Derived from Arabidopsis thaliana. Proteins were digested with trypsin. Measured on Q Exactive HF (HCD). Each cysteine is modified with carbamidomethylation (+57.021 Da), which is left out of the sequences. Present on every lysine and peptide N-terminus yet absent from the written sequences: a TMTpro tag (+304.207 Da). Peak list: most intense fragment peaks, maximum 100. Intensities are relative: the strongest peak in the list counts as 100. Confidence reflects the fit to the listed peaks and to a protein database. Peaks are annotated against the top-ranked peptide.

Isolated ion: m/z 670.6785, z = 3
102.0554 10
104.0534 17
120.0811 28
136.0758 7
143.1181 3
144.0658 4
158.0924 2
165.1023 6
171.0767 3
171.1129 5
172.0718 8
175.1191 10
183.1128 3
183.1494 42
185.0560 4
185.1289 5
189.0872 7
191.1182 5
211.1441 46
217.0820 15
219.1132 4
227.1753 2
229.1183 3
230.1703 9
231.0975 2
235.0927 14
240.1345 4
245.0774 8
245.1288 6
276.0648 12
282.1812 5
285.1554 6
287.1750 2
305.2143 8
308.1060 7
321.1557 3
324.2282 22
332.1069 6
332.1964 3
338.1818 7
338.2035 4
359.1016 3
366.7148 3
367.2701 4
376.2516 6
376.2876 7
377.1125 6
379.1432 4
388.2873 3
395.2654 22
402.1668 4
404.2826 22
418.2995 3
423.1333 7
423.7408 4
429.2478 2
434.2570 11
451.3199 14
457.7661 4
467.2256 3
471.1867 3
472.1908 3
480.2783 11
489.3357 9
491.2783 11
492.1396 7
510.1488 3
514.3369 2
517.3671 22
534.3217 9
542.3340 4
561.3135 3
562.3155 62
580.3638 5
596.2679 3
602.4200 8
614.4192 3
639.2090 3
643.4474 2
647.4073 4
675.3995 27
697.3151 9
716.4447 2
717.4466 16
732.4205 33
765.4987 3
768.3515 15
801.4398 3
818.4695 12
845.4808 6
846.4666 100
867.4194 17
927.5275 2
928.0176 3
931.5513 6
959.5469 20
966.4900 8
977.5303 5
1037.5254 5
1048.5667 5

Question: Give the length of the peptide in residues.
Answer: Its length is 16 residues.

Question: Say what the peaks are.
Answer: 235.0927 y2 | 510.1488 y4 | 434.2570 b1 | 491.2783 b2 | 562.3155 b3 | 675.3995 b4 | 732.4205 b5 | 846.4666 b6 | 959.5469 b7 | 217.0820 y2-H2O | 332.1069 y3-H2O | 492.1396 y4-H2O | 639.2090 y5-H2O | 534.3217 a3 | 647.4073 a4 | 818.4695 a6 | 931.5513 a7 | 285.1554 int(LGN) | 324.2282 int(IPI) | 332.1964 int(IAF) | 359.1016 int(CDT-H2O) | 377.1125 int(CDT) | 379.1432 int(AFC) | 395.2654 int(PIIA) | 423.1333 int(FCD) | 542.3340 int(PIIAF) | 102.0554 imm E | 120.0811 imm F | 305.2143 whole tag

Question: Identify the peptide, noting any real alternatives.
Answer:
1. EGALGNIPIIAFCDTD [99%]

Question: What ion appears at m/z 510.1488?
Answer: The ion y4 accounts for m/z 510.1488: the last 4 residues (CDTD), charge 1+.

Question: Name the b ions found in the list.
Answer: b1, b2, b3, b4, b5, b6 and b7.